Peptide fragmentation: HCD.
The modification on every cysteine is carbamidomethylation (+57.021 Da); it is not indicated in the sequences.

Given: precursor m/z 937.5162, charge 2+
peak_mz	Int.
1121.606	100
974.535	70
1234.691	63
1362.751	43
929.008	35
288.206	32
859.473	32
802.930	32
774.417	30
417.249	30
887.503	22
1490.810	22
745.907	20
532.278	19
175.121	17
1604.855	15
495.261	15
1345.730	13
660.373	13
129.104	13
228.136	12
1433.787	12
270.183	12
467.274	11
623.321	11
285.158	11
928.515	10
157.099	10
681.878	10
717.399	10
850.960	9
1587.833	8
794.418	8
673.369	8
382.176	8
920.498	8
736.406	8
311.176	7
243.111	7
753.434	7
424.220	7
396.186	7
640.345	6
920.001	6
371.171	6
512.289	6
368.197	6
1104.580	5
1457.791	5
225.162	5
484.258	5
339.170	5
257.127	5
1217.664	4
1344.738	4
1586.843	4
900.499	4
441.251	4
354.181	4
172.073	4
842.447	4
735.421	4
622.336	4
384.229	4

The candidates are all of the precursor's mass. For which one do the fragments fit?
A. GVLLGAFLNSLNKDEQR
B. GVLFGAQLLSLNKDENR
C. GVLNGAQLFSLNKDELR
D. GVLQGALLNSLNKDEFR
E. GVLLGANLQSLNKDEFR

Answer: C
Matched fragment ions of the b and y series: 7 for A, 9 for B, 29 for C, 6 for D and 6 for E.

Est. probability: 99%
Interpreted peaks: {"175.121": "y1+ +R", "288.206": "y2+ +L", "417.249": "y3+ +E", "532.278": "y4+ +D", "660.373": "y5+ +K", "774.417": "y6+ +N", "887.503": "y7+ +L", "974.535": "y8+ +S", "1121.606": "y9+ +F", "1234.691": "y10+ +L", "1362.751": "y11+ +Q", "681.878": "y11++", "1433.787": "y12+ +A", "717.399": "y12++", "1490.810": "y13+ +G", "745.907": "y13++", "1604.855": "y14+ +N", "802.930": "y14++", "859.473": "y15++ +L", "157.099": "b2+ +GV", "270.183": "b3+ +L", "384.229": "b4+ +N", "441.251": "b5+ +G", "512.289": "b6+ +A", "640.345": "b7+ +Q", "753.434": "b8+ +L", "900.499": "b9+ +F", "1457.791": "b14+", "1586.843": "b15+ +E", "1104.580": "y9-NH3+", "1217.664": "y10-NH3+", "1344.738": "y11-H2O+", "1345.730": "y11-NH3+", "673.369": "y11-NH3++", "1587.833": "y14-NH3+", "794.418": "y14-NH3++", "850.960": "y15-NH3++", "424.220": "b5-NH3+", "495.261": "b6-NH3+", "622.336": "b7-H2O+", "623.321": "b7-NH3+", "735.421": "b8-H2O+", "736.406": "b8-NH3+", "129.104": "a2+", "928.515": "precursor-H2O++", "929.008": "precursor-NH3++", "172.073": "int(NG)", "228.136": "int(LN)", "243.111": "int(NGA)", "257.127": "int(GAQ)", "285.158": "int(LNG)", "371.171": "int(NGAQ)"}